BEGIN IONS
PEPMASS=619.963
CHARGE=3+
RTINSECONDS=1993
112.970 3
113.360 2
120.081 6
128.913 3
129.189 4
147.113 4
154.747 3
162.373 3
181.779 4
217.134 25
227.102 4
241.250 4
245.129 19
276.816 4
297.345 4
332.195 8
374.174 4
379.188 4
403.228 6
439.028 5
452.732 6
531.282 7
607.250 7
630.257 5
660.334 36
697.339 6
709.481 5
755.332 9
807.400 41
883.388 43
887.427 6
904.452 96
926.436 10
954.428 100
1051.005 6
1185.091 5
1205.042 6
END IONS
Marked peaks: y1 +K at 147.113, y3 +GQ at 332.195, y4 +A at 403.228, y5 +Q at 531.282, y6 +E at 660.334, y7 +F at 807.400, y8 +P at 904.452, y8++ at 452.732, b7 at 755.332, b9 +AG at 883.388, b10 +A at 954.428, y8-NH3 at 887.427, a10 at 926.436, int(PF-CO) at 217.134, int(PE) at 227.102, int(PF) at 245.129, int(PFE) at 374.174, Imm-F at 120.081
Proposed sequence: GEARPEDAGAPFEQAGQK
ID confidence: 0.99
Elemental formula: C78H120N24O29 | Calculated monoisotopic mass: 1856.8653 Da | Matched intensity: 84% | Cleavages seen: 9 of 17 | Source protein: Epidermal growth factor receptor kinase substrate 8-like protein 2 (EPS8L2, Q9H6S3) | Protein's organism: Homo sapiens | Measured neutral mass: 1856.867 Da

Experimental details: Sampled organism(s): Homo sapiens. Fragmentation was done with HCD.